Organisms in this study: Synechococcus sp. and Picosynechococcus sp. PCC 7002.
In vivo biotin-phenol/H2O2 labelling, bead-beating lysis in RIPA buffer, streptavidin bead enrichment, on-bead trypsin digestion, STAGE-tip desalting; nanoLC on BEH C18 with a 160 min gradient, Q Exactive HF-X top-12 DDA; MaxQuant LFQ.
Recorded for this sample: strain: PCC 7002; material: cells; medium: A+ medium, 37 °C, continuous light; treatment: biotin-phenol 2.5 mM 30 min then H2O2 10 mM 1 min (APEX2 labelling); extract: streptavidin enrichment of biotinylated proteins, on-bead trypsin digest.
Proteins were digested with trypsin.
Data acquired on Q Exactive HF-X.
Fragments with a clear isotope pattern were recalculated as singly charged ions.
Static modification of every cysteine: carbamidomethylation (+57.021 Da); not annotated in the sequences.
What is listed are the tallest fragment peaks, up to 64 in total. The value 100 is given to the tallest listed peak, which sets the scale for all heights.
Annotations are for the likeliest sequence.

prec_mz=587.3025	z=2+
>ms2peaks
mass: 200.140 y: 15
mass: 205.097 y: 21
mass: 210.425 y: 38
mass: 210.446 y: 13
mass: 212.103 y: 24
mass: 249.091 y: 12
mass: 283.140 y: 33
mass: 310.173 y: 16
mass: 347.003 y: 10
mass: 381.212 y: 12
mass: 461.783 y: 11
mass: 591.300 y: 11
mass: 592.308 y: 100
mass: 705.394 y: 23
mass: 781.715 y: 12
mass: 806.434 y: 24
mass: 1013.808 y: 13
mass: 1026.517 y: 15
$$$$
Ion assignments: y2 (310.173), y3 (381.212), y5 (592.308), y6 (705.394), y7 (806.434), y9 (1026.517), b2 (205.097), PN internal (212.103), PNA internal (283.140)
Candidates, best first:
1. FGYTLPNAYK	0.99
Modified residues: none | Formula: C57H80N12O15 | Share of listed intensity explained: 66% | Bond coverage: 7 of 9